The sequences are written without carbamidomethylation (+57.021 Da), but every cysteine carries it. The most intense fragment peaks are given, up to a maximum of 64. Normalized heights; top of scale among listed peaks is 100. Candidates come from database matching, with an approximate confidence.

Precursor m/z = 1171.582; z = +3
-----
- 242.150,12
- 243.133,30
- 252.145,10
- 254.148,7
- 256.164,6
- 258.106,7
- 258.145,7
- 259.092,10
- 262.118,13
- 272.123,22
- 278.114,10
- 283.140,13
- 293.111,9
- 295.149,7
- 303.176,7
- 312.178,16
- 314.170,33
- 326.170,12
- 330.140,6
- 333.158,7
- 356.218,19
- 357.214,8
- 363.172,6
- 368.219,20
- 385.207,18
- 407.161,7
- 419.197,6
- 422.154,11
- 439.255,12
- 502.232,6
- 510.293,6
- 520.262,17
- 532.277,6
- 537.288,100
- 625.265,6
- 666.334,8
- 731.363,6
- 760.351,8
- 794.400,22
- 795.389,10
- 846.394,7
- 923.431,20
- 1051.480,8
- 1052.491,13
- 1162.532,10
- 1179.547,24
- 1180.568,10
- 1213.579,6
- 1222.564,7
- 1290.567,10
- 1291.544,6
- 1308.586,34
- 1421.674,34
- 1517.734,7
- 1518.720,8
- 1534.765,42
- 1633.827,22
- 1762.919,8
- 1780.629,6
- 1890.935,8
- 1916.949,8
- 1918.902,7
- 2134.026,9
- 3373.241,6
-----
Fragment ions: 243.133 internal-LE, 258.106 internal-EQ, 258.145 internal-EK, 259.092 internal-EE, 262.118 internal-FN, 272.123 internal-EAA, 278.114 internal-NY, 293.111 internal-YE, 295.149 y2-NH3, 312.178 y2, 314.170 internal-LEA, 330.140 internal-NTN, 333.158 internal-AFN, 356.218 internal-ILE, 357.214 internal-EKV, 385.207 internal-LEAA, 422.154 internal-YEE, 520.262 y4-NH3, 537.288 y4, 666.334 y5, 794.400 y6, 923.431 y7, 1051.480 y8, 1162.532 y9-NH3, 1179.547 y9, 1290.567 y10-H2O, 1291.544 y10-NH3, 1308.586 y10, 1421.674 y11, 1517.734 y12-NH3, 1534.765 y12, 1633.827 y13, 1890.935 y15
Suggested sequence: NILEAAFNTNYEEIEKVLLEQQEQEPQHR [90%]
Elemental formula: C153H238N42O53; Calculated mass: 3511.7219 Da; Intensity explained: 70%; Bonds covered: 12 of 28; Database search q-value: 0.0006

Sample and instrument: Digestion was done with trypsin. The technique used to fragment the peptides was HCD.